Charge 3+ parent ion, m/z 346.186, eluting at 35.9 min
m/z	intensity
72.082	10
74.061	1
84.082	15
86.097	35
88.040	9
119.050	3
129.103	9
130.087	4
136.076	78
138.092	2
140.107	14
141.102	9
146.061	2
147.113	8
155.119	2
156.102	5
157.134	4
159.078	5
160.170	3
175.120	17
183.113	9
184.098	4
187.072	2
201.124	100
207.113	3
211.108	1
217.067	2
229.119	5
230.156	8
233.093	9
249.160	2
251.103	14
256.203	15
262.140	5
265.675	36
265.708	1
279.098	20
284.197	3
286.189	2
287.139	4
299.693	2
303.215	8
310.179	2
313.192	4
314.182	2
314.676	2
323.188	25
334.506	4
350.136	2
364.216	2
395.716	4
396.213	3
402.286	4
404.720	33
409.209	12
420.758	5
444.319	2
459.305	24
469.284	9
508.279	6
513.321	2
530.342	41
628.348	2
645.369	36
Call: DLYDAGVKR
Assignment confidence: near certain
Modified residues: none | Calculated mass: 1035.5349 Da | Bond coverage: 7 of 8 | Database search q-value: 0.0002 | Neutral mass: 1035.536 Da | Order not shown by the fragments: D1-L2
Fragment assignments: 72.082 immonium V; 84.082 immonium K-17; 86.097 immonium L/I; 88.040 a1; 136.076 immonium Y; 159.078 internal DA-28; 175.120 y1; 187.072 internal DA; 201.124 a2; 211.108 b2-18; 229.119 b2; 230.156 y4(2+); 251.103 internal YD-28; 265.675 y5(2+); 279.098 internal YD; 286.189 y2-17; 303.215 y2; 314.182 y6-18(2+); 314.676 y6-17(2+); 323.188 y6(2+); 350.136 internal YDA; 395.716 y7-18(2+); 402.286 y3; 404.720 y7(2+); 459.305 y4; 513.321 y5-17; 530.342 y5; 628.348 y6-17; 645.369 y6

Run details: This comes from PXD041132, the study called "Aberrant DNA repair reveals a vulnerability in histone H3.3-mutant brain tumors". The specimen is from Homo sapiens. Total extracts run on SDS-PAGE; histone and SNAP-H3.3 bands excised, propionylated, trypsin digested, C8 StageTip cleaned; C18 nanoLC 50-min gradient, Q Exactive HF DDA top10. Digestion protease: trypsin. Spectra were acquired by HCD fragmentation; the instrument was Q Exactive HF.